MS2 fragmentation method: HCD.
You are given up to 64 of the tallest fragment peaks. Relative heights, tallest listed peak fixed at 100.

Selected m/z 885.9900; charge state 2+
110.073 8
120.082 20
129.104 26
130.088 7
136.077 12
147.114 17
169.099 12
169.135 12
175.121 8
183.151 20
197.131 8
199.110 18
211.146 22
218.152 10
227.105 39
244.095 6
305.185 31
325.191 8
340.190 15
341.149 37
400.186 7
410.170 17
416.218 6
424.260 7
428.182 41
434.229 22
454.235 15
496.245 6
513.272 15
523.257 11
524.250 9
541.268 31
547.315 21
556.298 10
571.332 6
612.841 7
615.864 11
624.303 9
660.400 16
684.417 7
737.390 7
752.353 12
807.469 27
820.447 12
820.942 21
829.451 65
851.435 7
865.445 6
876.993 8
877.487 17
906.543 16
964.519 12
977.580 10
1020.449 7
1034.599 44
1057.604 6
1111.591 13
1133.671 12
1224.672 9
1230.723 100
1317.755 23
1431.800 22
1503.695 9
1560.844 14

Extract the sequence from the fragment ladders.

The 2+ precursor at m/z 885.9900 corresponds to a neutral mass of 1769.965 Da.

y ions in order from the C-terminus, measured from water plus a proton (19.018):
y1 147.114: +128.096 = K
y2 218.152: +71.038 = A
y3 305.185: +87.033 = S
y4 434.229: +129.044 = E
y5 547.315: +113.086 = L/I
y6 660.400: +113.085 = L/I
y7 807.469: +147.069 = F
y8 906.543: +99.074 = V
y9 977.580: +71.037 = A
y10 1034.599: +57.019 = G
y11 1133.671: +99.072 = V
y12 1230.723: +97.052 = P
y13 1317.755: +87.032 = S
y14 1431.800: +114.045 = N
y15 1560.844: +129.044 = E
Beyond the last y ion, up to the whole peptide (MH+): 210.13 = a mass that would fit L/I + P

We read the b series from the N-terminus, starting from a proton (1.007):
b2 211.146: +210.139 = a mass that would fit L/I + P
b3 340.190: +129.044 = E
b4 454.235: +114.045 = N
b5 541.268: +87.033 = S
b7 737.390: +196.122 = a mass that would fit P + V
b 865.445: +128.055 = a mass that would fit Q, or A + G
b 964.519: +99.074 = V
b 1111.591: +147.072 = F
b 1224.672: +113.081 = L/I

The steps fix [210.139]ENSPVGAVFLLESAK, where a mass stands for residues that they leave open. L = Leu or Ile.

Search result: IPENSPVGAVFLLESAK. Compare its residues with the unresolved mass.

Gap 210.139 -> IP (210.137)
The whole peptide comes to 1769.956 Da, against 1769.965 measured.

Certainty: firm, 99%
Peak identities:
imm F 120.082
y1-18 129.104
y1-17 130.088
y1 147.114
int PV-28 169.135
a2 183.151
int PV 197.131
int PE-28 199.110
b2 211.146
y2 218.152
int PE 227.105
int EN 244.095
y3 305.185
int PVGA 325.191
b3 340.190
int PEN 341.149
y4-18 416.218
int PVGAV 424.260
int PENS 428.182
y4 434.229
b4 454.235
a5 513.272
b5-18 523.257
b5 541.268
y5 547.315
int PVGAVF 571.332
y12(2+) 615.864
int PENSPV 624.303
y6 660.400
b7 737.390
y7 807.469
y16-18(2+) 820.447
y16-17(2+) 820.942
y16(2+) 829.451
b9 865.445
parent-18(2+) 876.993
parent-17(2+) 877.487
y8 906.543
b10 964.519
y9 977.580
y10 1034.599
b11 1111.591
y11 1133.671
b12 1224.672
y12 1230.723
y13 1317.755
y14 1431.800
y15 1560.844